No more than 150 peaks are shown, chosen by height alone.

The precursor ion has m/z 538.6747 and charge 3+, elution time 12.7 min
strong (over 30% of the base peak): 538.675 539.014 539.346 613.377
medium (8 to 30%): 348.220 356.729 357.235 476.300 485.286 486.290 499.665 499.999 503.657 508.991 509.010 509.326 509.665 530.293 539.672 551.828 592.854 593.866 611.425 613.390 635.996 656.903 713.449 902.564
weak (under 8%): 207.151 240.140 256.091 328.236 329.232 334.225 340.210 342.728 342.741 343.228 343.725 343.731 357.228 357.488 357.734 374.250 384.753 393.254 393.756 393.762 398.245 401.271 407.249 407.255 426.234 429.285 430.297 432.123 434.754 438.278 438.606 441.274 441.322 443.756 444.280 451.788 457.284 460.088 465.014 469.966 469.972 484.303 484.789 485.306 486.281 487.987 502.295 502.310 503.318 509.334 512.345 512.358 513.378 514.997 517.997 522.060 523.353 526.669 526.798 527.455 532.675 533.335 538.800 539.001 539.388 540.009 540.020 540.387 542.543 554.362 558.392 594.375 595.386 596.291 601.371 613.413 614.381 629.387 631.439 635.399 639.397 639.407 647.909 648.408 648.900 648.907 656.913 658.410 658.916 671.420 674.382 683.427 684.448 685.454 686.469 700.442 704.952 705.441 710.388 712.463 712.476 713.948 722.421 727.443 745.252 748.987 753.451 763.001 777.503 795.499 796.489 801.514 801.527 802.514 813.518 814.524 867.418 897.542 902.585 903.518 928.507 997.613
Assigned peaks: [(538.68, "prec(3+)"), (539.35, "prec(3+) M+2"), (539.01, "prec(3+) M+1"), (613.38, "b5"), (485.29, "b4"), (902.56, "y9"), (713.45, "b13(2+)"), (592.85, "b11(2+)"), (348.22, "b6-NH3(2+)"), (486.29, "b4 M+1"), (356.73, "b6(2+)"), (656.90, "b12(2+)"), (647.91, "b12-H2O(2+)"), (329.23, "a3"), (801.53, "y8"), (357.23, "b6(2+) M+1"), (401.27, "y8(2+)"), (614.38, "b5 M+1"), (558.39, "y5"), (398.25, "b7-H2O(2+)"), (451.79, "y9(2+)"), (648.91, "b12-H2O(2+) M+2"), (328.24, "int AKK"), (407.25, "b7(2+)"), (713.95, "b13(2+) M+1"), (430.30, "y4"), (648.41, "b12-H2O(2+) M+1"), (484.79, "b9-NH3(2+)"), (629.39, "y12(2+)"), (457.28, "a4"), (795.50, "b7-H2O"), (532.68, "prec-H2O(3+)")]
Possible peptides:
  RSLQKVTTAAKKLVA: 0.99
Modified residues: none
Chemical formula: C71H132N22O20
Error: +2.1 ppm
Intensity explained: 41%
Bonds covered: 9 of 14
Protein: Peroxisomal 2,4-dienoyl-CoA reductase [(3E)-enoyl-CoA-producing] (Decr2, Q9WV68)
Residues: 60-74
Residues whose order the peaks leave open: R1-L3, T8-A10, V14-A15

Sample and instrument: Sample organism: Mus musculus. Experimental condition: material: liver; extract: endogenous peptide extract. No protease was used to prepare these peptides. Measurements were performed with timsTOF HT as the instrument.